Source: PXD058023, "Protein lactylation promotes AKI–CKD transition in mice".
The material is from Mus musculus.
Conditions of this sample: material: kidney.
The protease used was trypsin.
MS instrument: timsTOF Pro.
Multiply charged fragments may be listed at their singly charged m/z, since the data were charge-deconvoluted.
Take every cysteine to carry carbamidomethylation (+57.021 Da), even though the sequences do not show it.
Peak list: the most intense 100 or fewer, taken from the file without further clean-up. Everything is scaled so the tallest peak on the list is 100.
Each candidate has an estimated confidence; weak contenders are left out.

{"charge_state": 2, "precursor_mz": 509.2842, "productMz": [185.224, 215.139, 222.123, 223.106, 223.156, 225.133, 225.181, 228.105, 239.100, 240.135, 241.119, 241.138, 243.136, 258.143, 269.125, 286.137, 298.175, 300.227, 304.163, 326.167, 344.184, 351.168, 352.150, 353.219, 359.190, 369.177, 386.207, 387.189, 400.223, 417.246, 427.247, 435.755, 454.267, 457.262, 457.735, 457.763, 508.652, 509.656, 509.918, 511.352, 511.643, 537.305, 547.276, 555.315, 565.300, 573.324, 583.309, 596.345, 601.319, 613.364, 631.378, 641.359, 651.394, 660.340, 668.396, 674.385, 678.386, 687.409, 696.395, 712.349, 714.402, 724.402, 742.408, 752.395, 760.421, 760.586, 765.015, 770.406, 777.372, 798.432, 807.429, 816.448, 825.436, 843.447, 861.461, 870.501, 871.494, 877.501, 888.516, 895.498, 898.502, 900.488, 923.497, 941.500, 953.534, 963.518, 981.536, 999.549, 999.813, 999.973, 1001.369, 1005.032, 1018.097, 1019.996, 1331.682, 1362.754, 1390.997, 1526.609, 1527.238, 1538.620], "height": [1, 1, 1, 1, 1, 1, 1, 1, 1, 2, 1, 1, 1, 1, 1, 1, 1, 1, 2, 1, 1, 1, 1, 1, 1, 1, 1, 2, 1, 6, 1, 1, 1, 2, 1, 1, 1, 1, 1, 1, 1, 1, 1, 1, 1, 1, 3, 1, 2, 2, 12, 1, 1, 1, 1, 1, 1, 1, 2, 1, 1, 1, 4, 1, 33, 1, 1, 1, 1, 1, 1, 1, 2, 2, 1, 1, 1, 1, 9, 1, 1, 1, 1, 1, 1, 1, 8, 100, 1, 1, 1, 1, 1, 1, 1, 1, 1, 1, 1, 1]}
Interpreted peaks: 760.421 = y5 | 631.378 = y4 | 888.516 = y6 | 417.246 = y3 | 742.408 = y5-H2O | 583.309 = b4-H2O | 304.163 = y2 | 240.135 = b2-H2O | 387.189 = b3 | 843.447 = b6 | 696.395 = b5-H2O | 601.319 = b4 | 825.436 = b6-H2O | 613.364 = y4-H2O | 714.402 = b5 | 369.177 = b3-H2O | 871.494 = y6-NH3 | 573.324 = a4 | 344.184 = internal-EK(+86.04) | 400.223 = y3-NH3 | 241.138 = b2-H2O isotope | 435.755 = y6-H2O^2 | 258.143 = b2 | 870.501 = y6-H2O | 359.190 = a3 | 241.119 = b2-NH3 | 243.136 = internal-IE | 215.139 = internal-IE-CO
ID: EKEK(+86.04)IER
Reliability: 0.90
Calculated monoisotopic mass: 1016.5502 Da
Bond coverage: 6 of 6
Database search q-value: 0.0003
Residues whose order the peaks leave open: none